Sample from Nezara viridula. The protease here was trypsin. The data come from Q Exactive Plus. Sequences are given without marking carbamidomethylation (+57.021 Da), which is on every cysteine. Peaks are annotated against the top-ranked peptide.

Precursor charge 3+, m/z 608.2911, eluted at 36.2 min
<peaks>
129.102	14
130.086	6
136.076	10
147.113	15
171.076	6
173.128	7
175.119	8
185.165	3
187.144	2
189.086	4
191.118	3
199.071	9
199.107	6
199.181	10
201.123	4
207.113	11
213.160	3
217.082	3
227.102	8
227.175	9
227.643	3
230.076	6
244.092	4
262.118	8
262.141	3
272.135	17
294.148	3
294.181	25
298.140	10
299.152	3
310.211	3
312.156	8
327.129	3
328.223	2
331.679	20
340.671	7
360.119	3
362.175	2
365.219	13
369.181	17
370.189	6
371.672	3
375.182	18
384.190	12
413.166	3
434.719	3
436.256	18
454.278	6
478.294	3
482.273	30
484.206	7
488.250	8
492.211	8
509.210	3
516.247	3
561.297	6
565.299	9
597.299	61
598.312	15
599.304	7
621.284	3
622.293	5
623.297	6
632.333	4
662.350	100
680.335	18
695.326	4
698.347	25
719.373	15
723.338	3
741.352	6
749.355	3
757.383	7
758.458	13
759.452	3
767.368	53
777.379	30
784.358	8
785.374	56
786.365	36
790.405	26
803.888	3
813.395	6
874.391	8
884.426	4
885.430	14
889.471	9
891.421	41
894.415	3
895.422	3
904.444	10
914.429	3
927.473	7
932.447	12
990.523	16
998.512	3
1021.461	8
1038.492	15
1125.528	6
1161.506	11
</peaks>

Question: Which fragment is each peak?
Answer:
147.113 → y_1
294.181 → y_2
365.219 → y_3
436.256 → y_4
565.299 → y_5
662.350 → y_6
331.679 → y_6^2+
777.379 → y_7
891.421 → y_8
1038.492 → y_9
1125.528 → y_10
272.135 → b_2
482.273 → b_4
597.299 → b_5
299.152 → b_5^2+
698.347 → b_6
785.374 → b_7
932.447 → b_8
1161.506 → b_10
129.102 → y_1-H2O
130.086 → y_1-NH3
874.391 → y_8-NH3
1021.461 → y_9-NH3
680.335 → b_6-H2O
340.671 → b_6-H2O^2+
767.368 → b_7-H2O
384.190 → b_7-H2O^2+
914.429 → b_8-H2O
454.278 → a_4
757.383 → a_7
171.076 → internal TS-H2O
189.086 → internal TS
199.071 → internal DT-H2O
199.107 → internal PE-CO
217.082 → internal DT
227.102 → internal PE
230.076 → internal ND
262.118 → internal FN
298.140 → internal PEA
327.129 → internal NDP
413.166 → internal DPEA
516.247 → internal PEAAF

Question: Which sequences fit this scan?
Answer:
1. RDPLDTSFNDPEAAFK | 99%
Probably mixed in: LLTVASALESGR [z=2] - y_1 175.119, b_2 227.175, b_3 328.223, y_5 561.297, y_6 632.333, y_7 719.373, y_8 790.405, y_9 889.471, y_10 990.523